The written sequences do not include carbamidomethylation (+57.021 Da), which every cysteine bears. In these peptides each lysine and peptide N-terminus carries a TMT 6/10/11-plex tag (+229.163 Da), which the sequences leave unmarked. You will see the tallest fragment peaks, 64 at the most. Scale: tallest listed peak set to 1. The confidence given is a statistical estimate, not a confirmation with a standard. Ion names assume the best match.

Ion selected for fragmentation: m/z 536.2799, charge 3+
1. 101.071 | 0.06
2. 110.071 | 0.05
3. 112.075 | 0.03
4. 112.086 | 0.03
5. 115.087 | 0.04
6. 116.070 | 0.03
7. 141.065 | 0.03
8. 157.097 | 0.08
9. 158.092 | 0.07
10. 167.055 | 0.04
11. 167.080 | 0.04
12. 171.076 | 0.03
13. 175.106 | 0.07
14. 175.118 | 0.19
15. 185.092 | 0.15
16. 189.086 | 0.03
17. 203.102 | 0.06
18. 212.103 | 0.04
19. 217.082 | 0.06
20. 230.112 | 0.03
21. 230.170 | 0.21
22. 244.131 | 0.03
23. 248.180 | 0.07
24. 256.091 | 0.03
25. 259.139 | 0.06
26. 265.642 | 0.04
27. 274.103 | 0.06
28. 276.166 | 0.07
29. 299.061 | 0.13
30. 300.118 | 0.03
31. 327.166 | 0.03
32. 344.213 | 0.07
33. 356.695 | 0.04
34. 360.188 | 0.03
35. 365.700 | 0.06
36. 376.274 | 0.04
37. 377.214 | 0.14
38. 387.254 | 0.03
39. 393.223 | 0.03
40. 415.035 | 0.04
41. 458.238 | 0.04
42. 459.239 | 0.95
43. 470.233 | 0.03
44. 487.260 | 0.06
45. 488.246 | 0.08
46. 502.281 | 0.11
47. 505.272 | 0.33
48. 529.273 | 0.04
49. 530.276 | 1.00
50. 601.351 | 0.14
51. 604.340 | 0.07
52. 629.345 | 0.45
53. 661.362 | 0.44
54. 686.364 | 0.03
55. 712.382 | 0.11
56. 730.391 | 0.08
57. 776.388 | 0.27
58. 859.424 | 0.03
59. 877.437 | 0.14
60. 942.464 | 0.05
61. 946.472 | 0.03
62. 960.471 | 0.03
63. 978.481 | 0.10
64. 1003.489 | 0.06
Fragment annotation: y1 +R = 175.118; y2 +T = 276.166; y3 +T = 377.214; y4 +Q = 505.272; y5 +V = 604.340; y6 +G = 661.362; y7 +D = 776.388; y8 +T = 877.437; y9 +T = 978.481; b1 +N = 344.213; b2 +D = 459.239; b3 +A = 530.276; b4 +V = 629.345; b5 +T = 730.391; b7 +TD = 946.472; b8 +G = 1003.489; y1-NH3 = 158.092; y2-NH3 = 259.139; y3-NH3 = 360.188; y4-H2O = 487.260; y4-NH3 = 488.246; y4-H2O^2+ = 244.131; y8-H2O = 859.424; y9-H2O = 960.471; b5-H2O = 712.382; a3 = 502.281; a4 = 601.351; GV internal = 157.097; TT-CO internal = 175.106; TT-H2O internal = 185.092; TD-CO internal = 189.086; TT internal = 203.102; QT-H2O internal = 212.103; TD internal = 217.082; QT internal = 230.112; TDG-H2O internal = 256.091; TDG internal = 274.103; imm(Q) = 101.071; imm(R-NH3) = 112.086; whole tag = 230.170
Call: NDAVTTDGVQTTR 99%
Mods: only the fixed ones
Error: +1.1 ppm
Share of listed intensity explained: 86%
Cleavages seen: 12 of 12
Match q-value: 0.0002
Observed mass: 1605.818 Da
Peptide ends: one end was not made by the enzyme
Order not shown by the fragments: none

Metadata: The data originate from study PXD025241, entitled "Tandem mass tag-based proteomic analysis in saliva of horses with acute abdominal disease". Material from Equus caballus was analysed. Sample conditions: material: saliva; mixed conditions: acute abdominal disease and healthy horses with pooled internal standard. The digest was prepared with trypsin. Instrument for these spectra: Q Exactive Plus.